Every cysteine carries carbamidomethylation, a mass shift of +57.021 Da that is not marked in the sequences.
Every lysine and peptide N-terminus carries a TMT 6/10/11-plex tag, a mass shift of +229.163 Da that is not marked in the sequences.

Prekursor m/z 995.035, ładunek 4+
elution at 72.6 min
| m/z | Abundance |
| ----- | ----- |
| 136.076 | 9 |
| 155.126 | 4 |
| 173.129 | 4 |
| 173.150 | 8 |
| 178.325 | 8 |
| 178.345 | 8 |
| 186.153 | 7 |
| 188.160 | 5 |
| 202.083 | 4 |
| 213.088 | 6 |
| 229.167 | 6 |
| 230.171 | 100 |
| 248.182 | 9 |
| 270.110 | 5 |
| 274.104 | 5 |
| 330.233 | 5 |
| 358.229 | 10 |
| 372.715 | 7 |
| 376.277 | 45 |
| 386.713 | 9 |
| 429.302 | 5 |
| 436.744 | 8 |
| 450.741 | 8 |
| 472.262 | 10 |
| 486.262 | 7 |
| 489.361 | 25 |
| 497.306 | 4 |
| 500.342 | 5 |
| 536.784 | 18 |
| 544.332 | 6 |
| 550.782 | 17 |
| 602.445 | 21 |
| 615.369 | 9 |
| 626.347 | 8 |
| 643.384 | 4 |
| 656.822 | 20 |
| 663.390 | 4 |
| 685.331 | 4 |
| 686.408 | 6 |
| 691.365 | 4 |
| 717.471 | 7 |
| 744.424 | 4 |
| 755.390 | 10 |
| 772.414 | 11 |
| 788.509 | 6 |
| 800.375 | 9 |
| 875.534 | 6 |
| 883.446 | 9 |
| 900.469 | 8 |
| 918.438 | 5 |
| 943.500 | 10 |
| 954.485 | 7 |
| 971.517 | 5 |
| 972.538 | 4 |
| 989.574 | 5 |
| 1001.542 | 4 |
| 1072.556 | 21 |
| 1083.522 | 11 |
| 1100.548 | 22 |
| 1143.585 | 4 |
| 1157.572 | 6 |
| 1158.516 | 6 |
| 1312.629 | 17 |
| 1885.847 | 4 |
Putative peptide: QREEQAEPDGTEVADKAAYLQSLNSADLLK (confidence 99%)
Chemical formula: C163[13C]12H285N42[15N]3O59
Calculated mass: 3976.0998 Da
Explained intensity: 76%
Bonds covered: 16 of 29
Measured neutral mass: 3976.111 Da
Residues whose order the peaks leave open: R2-E3, P8-D9, T11-E12, V13-L23
Matched peaks:
| m/z | ion |
|---|---|
| 136.076 | Imm-Y |
| 202.083 | NS internal |
| 213.088 | PD internal |
| 230.171 | tag ion |
| 270.110 | PDG internal |
| 274.104 | DGT internal |
| 330.233 | a1 |
| 358.229 | b1 |
| 376.277 | y1 |
| 386.713 | b4²⁺ |
| 429.302 | KA internal |
| 450.741 | b5²⁺ |
| 486.262 | b6²⁺ |
| 489.361 | y2 |
| 497.306 | b2-NH3 |
| 500.342 | KAA internal |
| 544.332 | ADK internal |
| 550.782 | b7²⁺ |
| 602.445 | y3 |
| 615.369 | a3 |
| 626.347 | b3-NH3 |
| 643.384 | b3 |
| 656.822 | b9²⁺ |
| 685.331 | b10²⁺ |
| 717.471 | y4 |
| 744.424 | a4 |
| 755.390 | b4-NH3 |
| 772.414 | b4 |
| 788.509 | y5 |
| 800.375 | b12²⁺ |
| 875.534 | y6 |
| 883.446 | b5-NH3 |
| 900.469 | b5 |
| 954.485 | b6-NH3 |
| 971.517 | b6 |
| 989.574 | y7 |
| 1072.556 | a7 |
| 1083.522 | b7-NH3 |
| 1100.548 | b7 |
| 1312.629 | b9 |

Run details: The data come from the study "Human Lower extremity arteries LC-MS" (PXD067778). Sample origin: Homo sapiens. The sample: material: lower extremity artery. The proteins underwent trypsin digestion. The measurements used TripleTOF 5600 as the mass spectrometer and HCD for fragmentation.